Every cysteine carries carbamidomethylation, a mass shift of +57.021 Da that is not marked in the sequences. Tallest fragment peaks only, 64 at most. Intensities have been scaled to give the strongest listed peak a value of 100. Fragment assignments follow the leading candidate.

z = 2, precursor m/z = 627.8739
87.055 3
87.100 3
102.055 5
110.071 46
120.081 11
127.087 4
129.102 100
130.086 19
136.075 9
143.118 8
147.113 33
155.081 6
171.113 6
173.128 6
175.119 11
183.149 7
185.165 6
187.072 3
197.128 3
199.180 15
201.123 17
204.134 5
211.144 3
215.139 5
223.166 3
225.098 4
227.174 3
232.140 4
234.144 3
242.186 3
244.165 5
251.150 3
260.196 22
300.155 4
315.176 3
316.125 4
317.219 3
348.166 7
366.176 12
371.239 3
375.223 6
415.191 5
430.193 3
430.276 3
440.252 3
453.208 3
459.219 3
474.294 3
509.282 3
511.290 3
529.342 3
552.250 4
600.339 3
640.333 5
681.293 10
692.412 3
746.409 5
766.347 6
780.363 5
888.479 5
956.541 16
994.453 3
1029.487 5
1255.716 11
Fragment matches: 147.113: y1, 204.134: y2, 317.219: y3, 746.409: y7, 956.541: y9, 171.113: b2, 129.102: y1-H2O, 130.086: y1-NH3, 143.118: a2, 102.055: E immonium
Rank 1: GLKPITQAELGK
How sure: confident, 99%
Mods: none | Chemical formula: C56H99N15O17 | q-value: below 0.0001 | Neutral mass: 1253.733 Da | Residues the ladder does not order: G1-L2, P4-I5, T6-E9

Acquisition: Organism(s): Schistosoma mansoni. Conditions of this sample: material: male head; time: adult, 45 days after mouse infection; sex: male. Enzymatic digestion was performed using trypsin.